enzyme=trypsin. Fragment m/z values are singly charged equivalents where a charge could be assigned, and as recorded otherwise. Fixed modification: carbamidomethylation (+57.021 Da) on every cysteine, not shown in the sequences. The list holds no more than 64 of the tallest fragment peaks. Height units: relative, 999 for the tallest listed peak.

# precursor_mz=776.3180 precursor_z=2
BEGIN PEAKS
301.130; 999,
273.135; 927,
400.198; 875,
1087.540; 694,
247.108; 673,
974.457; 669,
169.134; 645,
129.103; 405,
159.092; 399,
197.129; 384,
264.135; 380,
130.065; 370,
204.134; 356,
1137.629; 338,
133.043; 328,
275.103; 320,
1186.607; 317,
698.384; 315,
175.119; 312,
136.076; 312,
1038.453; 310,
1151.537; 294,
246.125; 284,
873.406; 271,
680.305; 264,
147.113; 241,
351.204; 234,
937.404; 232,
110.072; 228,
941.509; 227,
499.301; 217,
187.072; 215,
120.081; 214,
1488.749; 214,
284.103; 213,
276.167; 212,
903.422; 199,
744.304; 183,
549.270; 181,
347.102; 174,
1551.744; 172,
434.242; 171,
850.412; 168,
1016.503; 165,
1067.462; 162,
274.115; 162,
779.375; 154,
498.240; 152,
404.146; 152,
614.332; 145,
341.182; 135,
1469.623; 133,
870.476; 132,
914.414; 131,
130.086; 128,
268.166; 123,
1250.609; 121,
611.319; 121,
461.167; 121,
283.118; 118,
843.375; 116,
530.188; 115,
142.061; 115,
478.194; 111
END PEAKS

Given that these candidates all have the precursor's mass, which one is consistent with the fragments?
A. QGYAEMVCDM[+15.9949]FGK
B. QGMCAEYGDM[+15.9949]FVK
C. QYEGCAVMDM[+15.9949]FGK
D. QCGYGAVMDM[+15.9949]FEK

Answer: C

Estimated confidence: 0.95
Fragment assignments: 147.113 = y_1+ | 204.134 = y_2+ | 351.204 = y_3+ | 498.240 = y_4+ | 744.304 = y_6+ | 843.375 = y_7+ | 914.414 = y_8+ | 478.194 = b_4+ | 129.103 = y_1-H2O+ | 130.086 = y_1-NH3+ | 434.242 = y_4-CH4SO+ | 549.270 = y_5-CH4SO+ | 680.305 = y_6-CH4SO+ | 779.375 = y_7-CH4SO+ | 850.412 = y_8-CH4SO+ | 1067.462 = y_10-CH4SO+ | 275.103 = b_2-NH3+ | 404.146 = b_3-NH3+ | 461.167 = b_4-NH3+ | 264.135 = a_2+ | 120.081 = immonium F | 133.043 = immonium C(cam) | 136.076 = immonium Y